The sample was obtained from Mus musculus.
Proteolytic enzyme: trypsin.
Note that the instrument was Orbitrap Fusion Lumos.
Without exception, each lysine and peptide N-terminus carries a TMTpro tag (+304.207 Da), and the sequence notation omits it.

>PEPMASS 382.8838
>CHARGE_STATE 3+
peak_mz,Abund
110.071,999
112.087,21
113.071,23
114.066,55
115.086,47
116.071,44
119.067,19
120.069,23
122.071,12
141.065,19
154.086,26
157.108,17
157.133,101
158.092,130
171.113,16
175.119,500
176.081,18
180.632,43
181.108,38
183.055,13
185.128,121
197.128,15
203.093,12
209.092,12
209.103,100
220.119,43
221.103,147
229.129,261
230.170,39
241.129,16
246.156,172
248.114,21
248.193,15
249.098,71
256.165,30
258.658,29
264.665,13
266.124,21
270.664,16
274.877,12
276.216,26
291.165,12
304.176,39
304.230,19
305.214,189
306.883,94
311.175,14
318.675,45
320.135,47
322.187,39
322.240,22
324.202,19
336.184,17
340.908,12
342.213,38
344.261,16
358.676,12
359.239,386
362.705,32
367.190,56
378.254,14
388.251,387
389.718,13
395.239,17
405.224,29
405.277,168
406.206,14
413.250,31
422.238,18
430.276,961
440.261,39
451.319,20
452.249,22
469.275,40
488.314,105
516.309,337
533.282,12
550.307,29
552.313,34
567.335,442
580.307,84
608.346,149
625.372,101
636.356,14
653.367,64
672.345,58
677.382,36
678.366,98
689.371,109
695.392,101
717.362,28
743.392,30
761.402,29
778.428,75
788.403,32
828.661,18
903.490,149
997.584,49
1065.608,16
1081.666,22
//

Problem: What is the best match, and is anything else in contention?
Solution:
#1 M[Oxidation]QHAIAR	confident, 99%

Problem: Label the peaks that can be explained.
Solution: y1 175.119, y2 246.156, y3 359.239, y4 430.276, y5 567.335, y6 695.392, b1 452.249, b2 580.307, b3 717.362, b4 788.403, y1-H2O 157.108, y1-NH3 158.092, y2-NH3 229.129, y3-NH3 342.213, y4-NH3 413.250, y5-NH3 550.307, y6-NH3 678.366, b2-CH4SO 516.309, b3-CH4SO 653.367, a2 552.313, a3 689.371, int. AI-CO 157.133, int. HA-CO 181.108, int. AI 185.128, int. HA 209.103, int. AIA 256.165, int. QH 266.124, int. HAI 322.187, imm(H) 110.071, imm(R-NH3) 112.087, cleaved tag 305.214

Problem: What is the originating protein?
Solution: Pyruvate kinase PKLR (Pklr, P53657), residues 420 to 426.

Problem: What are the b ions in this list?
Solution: b1, b2, b3 and b4.